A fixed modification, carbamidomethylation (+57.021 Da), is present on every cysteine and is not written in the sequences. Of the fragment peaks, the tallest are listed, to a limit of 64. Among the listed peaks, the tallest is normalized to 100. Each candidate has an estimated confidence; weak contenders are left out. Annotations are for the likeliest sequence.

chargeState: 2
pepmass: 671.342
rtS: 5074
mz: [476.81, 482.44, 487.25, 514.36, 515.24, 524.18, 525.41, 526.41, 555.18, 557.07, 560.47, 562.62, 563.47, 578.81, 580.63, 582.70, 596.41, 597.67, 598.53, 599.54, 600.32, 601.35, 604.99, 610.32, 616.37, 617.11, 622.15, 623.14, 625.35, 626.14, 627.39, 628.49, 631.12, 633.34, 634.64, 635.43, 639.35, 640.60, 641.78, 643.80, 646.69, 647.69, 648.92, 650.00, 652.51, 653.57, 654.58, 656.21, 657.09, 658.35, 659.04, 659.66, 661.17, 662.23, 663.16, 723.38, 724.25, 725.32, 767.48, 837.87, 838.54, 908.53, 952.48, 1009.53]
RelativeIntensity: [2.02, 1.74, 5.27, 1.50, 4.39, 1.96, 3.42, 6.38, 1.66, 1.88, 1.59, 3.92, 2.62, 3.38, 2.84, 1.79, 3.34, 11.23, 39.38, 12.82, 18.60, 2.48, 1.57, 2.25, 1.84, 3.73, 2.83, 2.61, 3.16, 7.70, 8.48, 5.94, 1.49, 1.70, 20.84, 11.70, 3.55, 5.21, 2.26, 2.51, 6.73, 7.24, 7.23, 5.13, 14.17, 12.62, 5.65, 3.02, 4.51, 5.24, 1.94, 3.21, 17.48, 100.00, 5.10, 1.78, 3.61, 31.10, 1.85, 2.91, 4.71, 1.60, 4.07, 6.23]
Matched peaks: 487.25 b5-17 | 515.24 y4 | 600.32 b6-17 | 601.35 b6-17 M+1 | 610.32 y5-18 | 662.23 p-18^2+ | 725.32 y6 | 838.54 y7 | 952.48 y8 | 1009.53 y9
Best match: QGFGNLPICMAK[Label:13C(6)]
ID confidence: very strong
PTMs: a heavy SILAC label on K12
Elemental formula: C52[13C]6H94N16O16S2
Monoisotopic mass: 1340.6676 Da
Bond coverage: 5 of 11

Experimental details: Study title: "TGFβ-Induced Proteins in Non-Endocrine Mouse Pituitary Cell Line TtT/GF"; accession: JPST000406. The sample analysed here came from Mus musculus. Sample details: strain: TtT/GF; material: cultured cells; silac mix: vehicle (light) and TGFβ (heavy); fraction: fraction 19. The digestion used trypsin. The experiment used LTQ Orbitrap as its mass spectrometer. MS2 resolution: low (0.5 m/z tolerance).